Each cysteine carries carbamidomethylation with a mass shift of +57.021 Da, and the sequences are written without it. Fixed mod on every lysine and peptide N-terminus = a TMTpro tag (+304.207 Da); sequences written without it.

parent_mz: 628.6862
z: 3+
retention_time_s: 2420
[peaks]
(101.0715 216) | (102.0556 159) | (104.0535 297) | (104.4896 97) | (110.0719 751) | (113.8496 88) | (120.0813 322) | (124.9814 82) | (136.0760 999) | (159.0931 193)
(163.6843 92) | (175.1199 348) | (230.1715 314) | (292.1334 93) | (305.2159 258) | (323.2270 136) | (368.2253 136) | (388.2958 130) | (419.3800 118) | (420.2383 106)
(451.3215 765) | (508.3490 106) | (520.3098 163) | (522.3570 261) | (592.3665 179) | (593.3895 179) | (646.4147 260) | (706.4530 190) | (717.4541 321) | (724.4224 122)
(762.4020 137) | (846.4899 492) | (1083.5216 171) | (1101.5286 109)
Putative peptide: LVEAEMDGAAAAK [very high]
Mods: only the fixed ones | Chemical formula: C69[13C]14H140N16[15N]4O26S | Precursor error: +2.6 ppm | Matched intensity: 36% | Bonds covered: 6 of 12 | Order not fixed by the main ion series: L1-E3, M6-A10
Fragment annotation: 451.3215 (y1 +K), 522.3570 (y2 +A), 593.3895 (y3 +A), 646.4147 (b3 +LVE), 717.4541 (b4 +A), 846.4899 (b5 +E), 102.0556 (immonium E), 104.0535 (immonium M), 305.2159 (tag ion)

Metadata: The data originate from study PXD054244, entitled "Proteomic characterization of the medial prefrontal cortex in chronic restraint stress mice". The sample originates from Mus musculus. Peptides were generated by digestion with trypsin. Mass spectrometer used: Orbitrap Fusion Lumos.